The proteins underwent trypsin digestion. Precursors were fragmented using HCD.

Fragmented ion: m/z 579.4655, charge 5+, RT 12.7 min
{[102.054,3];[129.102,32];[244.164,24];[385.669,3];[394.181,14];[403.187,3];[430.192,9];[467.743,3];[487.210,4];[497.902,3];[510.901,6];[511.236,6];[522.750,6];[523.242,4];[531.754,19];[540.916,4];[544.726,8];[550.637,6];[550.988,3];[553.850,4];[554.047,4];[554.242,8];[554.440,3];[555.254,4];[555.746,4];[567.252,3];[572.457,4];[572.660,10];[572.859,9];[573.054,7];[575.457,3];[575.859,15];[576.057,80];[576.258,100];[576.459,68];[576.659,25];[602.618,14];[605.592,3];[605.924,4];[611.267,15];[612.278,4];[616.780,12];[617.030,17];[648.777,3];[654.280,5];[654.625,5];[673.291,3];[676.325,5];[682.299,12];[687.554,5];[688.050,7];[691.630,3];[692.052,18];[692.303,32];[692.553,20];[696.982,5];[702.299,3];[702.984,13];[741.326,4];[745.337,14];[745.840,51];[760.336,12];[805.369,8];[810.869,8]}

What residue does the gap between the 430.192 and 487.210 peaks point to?
The gap is 57.018, which matches glycine (G), residue mass 57.021.

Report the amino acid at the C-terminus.
K = lysine.

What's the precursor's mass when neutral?
2892.291 Da, from (m/z − 1.00728) × 5.

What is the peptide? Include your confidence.
KGEDGKGN(deam)GEDGKEKGEDEKEEEDRK (secure)

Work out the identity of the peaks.
  676.33 y5
  805.37 y6
  403.19 y6^2+
  531.75 y8^2+
  682.30 y11^2+
  497.90 y12^3+
  810.87 y13^2+
  540.92 y13^3+
  602.62 y15^3+
  702.98 y18^3+
  741.33 y19^3+
  760.34 y20^3+
  430.19 b4
  487.21 b5
  394.18 b8^2+
  544.73 b11^2+
  510.90 b15^3+
  611.27 b18^3+
  654.28 b19^3+
  696.98 b20^3+
  129.10 y1-H2O
  522.75 y8-H2O^2+
  523.24 y8-NH3^2+
  673.29 y11-H2O^2+
  385.67 b8-NH3^2+
  575.86 prec-H2O^5+
  576.06 prec-NH3^5+
  102.05 imm(E)
  511.24 b15^3+ isotope
  576.26 prec-NH3^5+ isotope
  576.46 prec-NH3^5+ 2nd isotope
  576.66 prec-NH3^5+ 3rd isotope

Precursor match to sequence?
theoretical_mz=579.4644; error=+1.9 ppm.

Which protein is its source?
High mobility group nucleosome-binding domain-containing protein 5 (HMGN5, P82970), residues 178 to 203.

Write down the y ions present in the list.
y5, y6, y8, y11, y12, y13, y15, y18, y19 and y20.